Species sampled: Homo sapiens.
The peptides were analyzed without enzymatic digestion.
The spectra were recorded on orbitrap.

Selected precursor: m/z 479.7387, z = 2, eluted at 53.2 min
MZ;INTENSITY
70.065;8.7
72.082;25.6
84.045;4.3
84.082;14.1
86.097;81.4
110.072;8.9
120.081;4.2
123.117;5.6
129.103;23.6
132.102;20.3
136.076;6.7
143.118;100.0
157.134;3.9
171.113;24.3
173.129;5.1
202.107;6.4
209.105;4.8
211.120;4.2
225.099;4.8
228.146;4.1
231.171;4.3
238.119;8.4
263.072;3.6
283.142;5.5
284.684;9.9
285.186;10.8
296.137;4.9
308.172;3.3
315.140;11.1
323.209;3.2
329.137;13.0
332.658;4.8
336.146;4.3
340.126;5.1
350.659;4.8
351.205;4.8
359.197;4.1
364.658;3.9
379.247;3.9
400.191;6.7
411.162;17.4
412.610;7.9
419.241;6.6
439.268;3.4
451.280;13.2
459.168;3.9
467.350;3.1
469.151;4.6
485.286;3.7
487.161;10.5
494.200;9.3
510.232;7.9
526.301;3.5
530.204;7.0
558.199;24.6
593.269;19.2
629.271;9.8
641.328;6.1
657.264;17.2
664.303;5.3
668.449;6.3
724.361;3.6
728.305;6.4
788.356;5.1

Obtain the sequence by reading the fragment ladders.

Given a precursor m/z of 479.7387 and a charge of 2+, the neutral mass equals 957.463 Da.

The y-ion series, read from the C-terminus, with a start of 19.018 (water plus a proton):
y1 132.102: +113.084 = L/I
y2 231.171: +99.069 = V
y4 439.268: +208.097 = a gap consistent with A + H
y5 526.301: +87.033 = S
y6 641.328: +115.027 = D
y7 788.356: +147.028 = M(+15.99)
Subtracting the last y ion from MH+: 170.11 = a gap consistent with A + V, or G + L/I

Here is the b series, read from the N-terminus and starting from a proton (1.007):
b2 171.113: +170.106 = a gap consistent with A + V, or G + L/I
b ion 657.264: +486.151 = unidentified residues
b ion 728.305: +71.041 = A
The whole peptide (MH+ - H2O) lies 212.15 above the last b ion, matching a gap consistent with L/I + V

The complement of y 439.268 lies 137.05 from b 657.264: H

The steps fix [gap 170.106]M[Oxidation]DSHAVL, where a mass stands for residues that they leave open. Any L could be I.

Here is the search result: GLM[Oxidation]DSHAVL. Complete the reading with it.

170.106: GL, 170.106 by calculation
Peptide mass: 957.459 Da (calculated).

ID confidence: 0.99
Assignments: 72.082 = immonium V; 86.097 = immonium L/I; 110.072 = immonium H; 132.102 = y1; 143.118 = a2; 171.113 = b2; 209.105 = int. HA; 225.099 = int. SH; 231.171 = y2; 263.072 = int. M[Oxidation]D; 296.137 = int. SHA; 308.172 = int. HAV; 329.137 = b6++; 340.126 = int. DSH; 364.658 = b7++; 411.162 = int. DSHA; 439.268 = y4; 487.161 = int. M[Oxidation]DSH; 526.301 = y5; 593.269 = b6-CH4SO; 629.271 = a6; 641.328 = y6; 657.264 = b6; 664.303 = b7-CH4SO; 724.361 = y7-CH4SO; 728.305 = b7; 788.356 = y7